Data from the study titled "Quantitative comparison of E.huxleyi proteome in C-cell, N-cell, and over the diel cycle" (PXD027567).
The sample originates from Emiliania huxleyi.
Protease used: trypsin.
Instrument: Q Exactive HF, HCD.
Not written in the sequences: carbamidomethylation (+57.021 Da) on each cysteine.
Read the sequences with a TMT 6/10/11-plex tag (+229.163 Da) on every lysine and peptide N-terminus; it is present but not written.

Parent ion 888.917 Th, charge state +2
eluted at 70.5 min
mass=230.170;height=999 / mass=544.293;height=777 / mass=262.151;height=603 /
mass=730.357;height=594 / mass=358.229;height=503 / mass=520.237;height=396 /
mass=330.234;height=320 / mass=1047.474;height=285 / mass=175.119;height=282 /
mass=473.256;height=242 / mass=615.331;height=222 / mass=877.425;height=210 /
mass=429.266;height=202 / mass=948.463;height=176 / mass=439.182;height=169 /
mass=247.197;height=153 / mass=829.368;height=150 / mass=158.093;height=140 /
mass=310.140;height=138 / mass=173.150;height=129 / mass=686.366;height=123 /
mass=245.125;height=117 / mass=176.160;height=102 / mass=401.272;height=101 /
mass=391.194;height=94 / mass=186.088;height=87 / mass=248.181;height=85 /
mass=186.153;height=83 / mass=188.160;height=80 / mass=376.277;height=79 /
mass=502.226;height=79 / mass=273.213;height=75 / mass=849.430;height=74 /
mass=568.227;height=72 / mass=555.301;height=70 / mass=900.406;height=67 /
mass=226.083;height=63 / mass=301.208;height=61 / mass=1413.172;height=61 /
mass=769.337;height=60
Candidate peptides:
- QADADFAPPDEESR	very strong, 99%
Mods: only the fixed ones
Protein match: Bifunctional phosphoribosylaminoimidazolecarboxamide formyltransferase (EMIHUDRAFT_424199, R1ELN4)
Precursor neutral mass: 1775.819 Da
Residues the ladder does not order: P8-D10
Marked peaks: y1-NH3 158.093; y1 175.119; intact tag 230.170; y2-NH3 245.125; y2 262.151; int(PPD) 310.140; a1 330.234; b1 358.229; y3 391.194; a2 401.272; b2 429.266; int(PPDE) 439.182; y4-H2O 502.226; y4 520.237; b3 544.293; int(PPDEE) 568.227; b4 615.331; b5 730.357; y7 829.368; a6 849.430; b6 877.425; y8 900.406; b7 948.463; y9 1047.474